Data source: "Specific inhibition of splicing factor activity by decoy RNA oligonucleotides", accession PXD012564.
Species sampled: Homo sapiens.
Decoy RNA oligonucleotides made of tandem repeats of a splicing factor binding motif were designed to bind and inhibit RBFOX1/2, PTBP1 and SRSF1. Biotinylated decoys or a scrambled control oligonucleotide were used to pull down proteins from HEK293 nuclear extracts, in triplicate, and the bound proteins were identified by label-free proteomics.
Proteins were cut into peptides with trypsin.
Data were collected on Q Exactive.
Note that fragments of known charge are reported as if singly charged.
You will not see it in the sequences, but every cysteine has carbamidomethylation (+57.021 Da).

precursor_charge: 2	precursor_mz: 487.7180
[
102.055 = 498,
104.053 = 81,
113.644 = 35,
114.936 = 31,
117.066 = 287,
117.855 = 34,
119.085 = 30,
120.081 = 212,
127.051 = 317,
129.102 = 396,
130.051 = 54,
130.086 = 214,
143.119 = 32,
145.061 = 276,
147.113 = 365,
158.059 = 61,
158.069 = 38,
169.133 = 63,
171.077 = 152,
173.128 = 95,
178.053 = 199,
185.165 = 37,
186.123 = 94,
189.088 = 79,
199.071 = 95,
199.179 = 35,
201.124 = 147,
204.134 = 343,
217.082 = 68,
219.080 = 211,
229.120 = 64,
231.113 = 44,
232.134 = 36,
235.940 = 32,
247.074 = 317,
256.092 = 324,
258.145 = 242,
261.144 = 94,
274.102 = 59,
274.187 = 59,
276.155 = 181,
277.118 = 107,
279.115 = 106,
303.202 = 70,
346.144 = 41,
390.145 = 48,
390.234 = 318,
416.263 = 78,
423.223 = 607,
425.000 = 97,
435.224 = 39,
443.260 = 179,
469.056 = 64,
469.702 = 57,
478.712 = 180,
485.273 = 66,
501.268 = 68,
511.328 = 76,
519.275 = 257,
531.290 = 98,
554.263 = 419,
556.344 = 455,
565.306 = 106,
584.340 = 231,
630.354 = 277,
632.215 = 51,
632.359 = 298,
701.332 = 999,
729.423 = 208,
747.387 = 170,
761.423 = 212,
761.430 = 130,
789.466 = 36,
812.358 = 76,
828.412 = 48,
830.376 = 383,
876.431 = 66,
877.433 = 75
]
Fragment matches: 147.113 (y1); 276.155 (y2); 423.223 (y3); 554.263 (y4); 701.332 (y5); 830.376 (y6); 145.061 (b2); 274.102 (b3); 129.102 (y1-H2O); 130.086 (y1-NH3); 258.145 (y2-H2O); 812.358 (y6-H2O); 127.051 (b2-H2O); 256.092 (b3-H2O); 117.066 (a2); 478.712 (precursor-H2O 2+); 189.088 (int(SE-CO)); 199.071 (int(SE-H2O)); 217.082 (int(SE)); 277.118 (int(EF)); 279.115 (int(FM)); 102.055 (imm(E)); 104.053 (imm(M)); 120.081 (imm(F))
Candidate peptides: {"GSEFMFEK": "very high, 99%"}
Modified residues: none
Precursor error: -0.1 ppm
Intensity explained: 51%
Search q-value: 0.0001
Order taken from the database: G1-S2